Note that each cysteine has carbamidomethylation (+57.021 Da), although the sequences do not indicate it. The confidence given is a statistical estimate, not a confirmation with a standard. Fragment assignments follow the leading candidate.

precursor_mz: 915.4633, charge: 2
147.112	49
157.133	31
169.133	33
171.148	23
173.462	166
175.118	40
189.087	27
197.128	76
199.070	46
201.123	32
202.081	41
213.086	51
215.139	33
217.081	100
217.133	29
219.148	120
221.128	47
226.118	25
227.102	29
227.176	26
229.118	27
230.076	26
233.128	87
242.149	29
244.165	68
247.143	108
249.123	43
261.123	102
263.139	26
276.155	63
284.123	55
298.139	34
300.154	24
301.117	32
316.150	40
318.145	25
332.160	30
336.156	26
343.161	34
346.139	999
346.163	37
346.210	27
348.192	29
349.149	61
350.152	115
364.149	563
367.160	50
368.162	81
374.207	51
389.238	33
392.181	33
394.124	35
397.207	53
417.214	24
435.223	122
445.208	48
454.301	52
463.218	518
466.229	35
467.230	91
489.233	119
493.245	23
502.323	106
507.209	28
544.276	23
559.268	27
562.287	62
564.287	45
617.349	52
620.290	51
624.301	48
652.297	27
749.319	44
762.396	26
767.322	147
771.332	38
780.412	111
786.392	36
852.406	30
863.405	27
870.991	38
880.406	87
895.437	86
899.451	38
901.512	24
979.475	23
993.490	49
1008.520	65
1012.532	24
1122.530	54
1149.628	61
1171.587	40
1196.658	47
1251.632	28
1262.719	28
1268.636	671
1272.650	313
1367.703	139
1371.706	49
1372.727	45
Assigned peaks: 346.139 b3-H2O, 1268.636 y10, 364.149 b3, 463.218 b4, 767.322 int PYIDYD, 1367.703 y11, 435.223 a4, 219.148 int FV-CO, 489.233 int PYID, 780.412 y6, 247.143 int FV, 502.323 y4, 261.123 int PY, 217.081 b2, 233.128 int PY-CO, 895.437 y7, 197.128 int VP, 1008.520 y8, 276.155 y2, 562.287 b5, 617.349 y5, 374.207 int PYI, 147.112 y1, 445.208 b4-H2O, 221.128 int TF-CO, 199.070 b2-H2O, 249.123 int TF, 1171.587 y9, 394.124 int DYD, 389.238 y3, 169.133 int VP-CO, 392.181 int YID, 201.123 int ID-CO, 348.192 int TFV, 507.209 int IDYD, 229.118 int ID, 346.210 int FVV, 189.087 a2, 652.297 int PYIDY, 227.176 int LL, 762.396 y6-H2O, 336.156 a3, 544.276 b5-H2O
Proposed sequence: DTFVVPYIDYDLLEK, firm
Modified residues: none
Elemental formula: C87H128N16O27
Calculated monoisotopic mass: 1828.9135 Da
Error: -0.8 ppm
Share of listed intensity explained: 65%
Backbone bonds with an ion: 13 of 14
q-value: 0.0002
Observed mass: 1828.912 Da
Residues whose order the peaks leave open: D1-T2

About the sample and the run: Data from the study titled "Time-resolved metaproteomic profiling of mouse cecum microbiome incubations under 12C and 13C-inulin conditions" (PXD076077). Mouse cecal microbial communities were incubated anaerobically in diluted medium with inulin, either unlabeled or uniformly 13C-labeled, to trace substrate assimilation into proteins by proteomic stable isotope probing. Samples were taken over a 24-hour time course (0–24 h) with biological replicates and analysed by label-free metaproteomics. The protease used was trypsin. Fragmentation was carried out by HCD, with Orbitrap Fusion as the instrument.